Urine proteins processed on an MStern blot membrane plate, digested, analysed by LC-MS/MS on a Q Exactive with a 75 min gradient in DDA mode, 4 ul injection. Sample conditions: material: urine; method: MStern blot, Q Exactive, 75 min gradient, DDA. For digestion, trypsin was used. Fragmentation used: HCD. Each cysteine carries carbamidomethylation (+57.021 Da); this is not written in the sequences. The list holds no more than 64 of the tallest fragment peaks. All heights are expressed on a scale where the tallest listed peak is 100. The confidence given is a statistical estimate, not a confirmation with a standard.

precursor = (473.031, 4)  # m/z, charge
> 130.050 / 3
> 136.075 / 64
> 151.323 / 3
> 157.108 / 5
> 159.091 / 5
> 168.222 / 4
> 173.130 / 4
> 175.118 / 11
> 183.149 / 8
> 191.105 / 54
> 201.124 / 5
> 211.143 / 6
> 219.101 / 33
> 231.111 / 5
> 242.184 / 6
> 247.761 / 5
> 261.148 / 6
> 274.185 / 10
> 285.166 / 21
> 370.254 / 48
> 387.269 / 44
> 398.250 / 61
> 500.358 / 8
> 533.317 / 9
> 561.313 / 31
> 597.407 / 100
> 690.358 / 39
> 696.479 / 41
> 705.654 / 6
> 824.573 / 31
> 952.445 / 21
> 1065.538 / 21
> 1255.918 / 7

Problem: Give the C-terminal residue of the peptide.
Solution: Arginine, written R.

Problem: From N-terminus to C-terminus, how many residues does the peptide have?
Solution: The peptide is 15 residues long.

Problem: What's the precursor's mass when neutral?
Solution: The m/z less the proton mass (1.00728), all multiplied by 4, is 1888.095 Da.

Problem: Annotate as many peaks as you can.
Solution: 175.118 (y1 +R), 274.185 (y2 +V), 387.269 (y3 +L), 500.358 (y4 +L), 597.407 (y5 +P), 696.479 (y6 +V), 824.573 (y7 +K), 285.166 (b2 +RQ), 398.250 (b3 +L), 561.313 (b4 +Y), 690.358 (b5 +E), 952.445 (b7 +FD), 1065.538 (b8 +I), 157.108 (y1-H2O), 370.254 (a3), 533.317 (a4), 183.149 (internal PL-CO), 211.143 (internal PL), 242.184 (internal IK), 136.075 (Y immonium)

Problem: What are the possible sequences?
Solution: RQLYEFDIKVPLLVR - near certain, 99%

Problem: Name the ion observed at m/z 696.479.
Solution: The peak at m/z 696.479 is the ion y6, which here means the last 6 residues (VPLLVR), charge 1+.

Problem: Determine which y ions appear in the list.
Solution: y1, y2, y3, y4, y5, y6 and y7.